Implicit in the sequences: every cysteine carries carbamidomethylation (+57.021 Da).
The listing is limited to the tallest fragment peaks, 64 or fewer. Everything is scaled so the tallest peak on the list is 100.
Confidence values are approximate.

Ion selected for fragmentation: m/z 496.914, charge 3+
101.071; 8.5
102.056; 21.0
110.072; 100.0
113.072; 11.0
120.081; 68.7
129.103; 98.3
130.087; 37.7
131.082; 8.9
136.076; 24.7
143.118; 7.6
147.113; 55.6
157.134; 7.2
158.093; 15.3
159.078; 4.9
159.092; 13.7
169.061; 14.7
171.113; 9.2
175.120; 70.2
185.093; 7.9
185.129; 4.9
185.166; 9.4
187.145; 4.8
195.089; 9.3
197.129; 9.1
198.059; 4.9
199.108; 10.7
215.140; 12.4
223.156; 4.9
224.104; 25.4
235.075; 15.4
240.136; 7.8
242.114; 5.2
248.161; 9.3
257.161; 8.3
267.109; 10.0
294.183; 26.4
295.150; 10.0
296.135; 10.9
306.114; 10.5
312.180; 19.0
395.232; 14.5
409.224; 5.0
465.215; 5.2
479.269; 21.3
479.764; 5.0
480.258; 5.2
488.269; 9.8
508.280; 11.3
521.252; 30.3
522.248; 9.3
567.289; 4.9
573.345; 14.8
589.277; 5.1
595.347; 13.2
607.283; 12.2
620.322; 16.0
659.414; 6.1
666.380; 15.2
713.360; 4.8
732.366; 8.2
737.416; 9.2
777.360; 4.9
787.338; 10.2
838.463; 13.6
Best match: EGTPEHTAAVTTFK, very strong
Modified residues: none; Calculated monoisotopic mass: 1487.7256 Da; Explained intensity: 54%; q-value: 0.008; Source protein: Hemerythrin-like domain-containing protein (NCU00867, Q7SFG4); Location: 209-222
Marked peaks: 110.072 immonium H, 129.103 y1-H2O, 120.081 immonium F, 147.113 y1, 130.087 y1-NH3, 294.183 y2, 479.269 y9-H2O++, 102.056 a1, 666.380 y6, 169.061 b2-H2O, 395.232 y3, 838.463 y8, 595.347 y5, 607.283 internal-PEHTAA, 199.108 internal-TP, 267.109 internal-EH, 488.269 y9++, 171.113 internal-AV, 737.416 y7, 143.118 internal-AV-CO, 589.277 b12-H2O++, 159.078 a2

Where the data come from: The origin of the sample is Neurospora crassa. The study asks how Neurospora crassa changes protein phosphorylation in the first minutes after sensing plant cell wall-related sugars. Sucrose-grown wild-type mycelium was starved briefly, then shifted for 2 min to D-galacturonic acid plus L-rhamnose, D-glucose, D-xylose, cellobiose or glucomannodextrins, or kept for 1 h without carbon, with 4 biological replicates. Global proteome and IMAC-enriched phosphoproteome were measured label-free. Mycelia lysed, reduced, alkylated, trypsin digested, C18 desalted; 200 µg peptides enriched for phosphopeptides by Fe3+-NTA IMAC; label-free LC-MS/MS on Q Exactive (HF) for global and phospho-proteome. The sample: strain: FGSC 2489; genotype: wild type; medium: Vogel's salts, pre-grown on 2% sucrose; treatment: D-xylose; dose: 2 mM; time: 2 minute. Digestion of the proteins employed trypsin.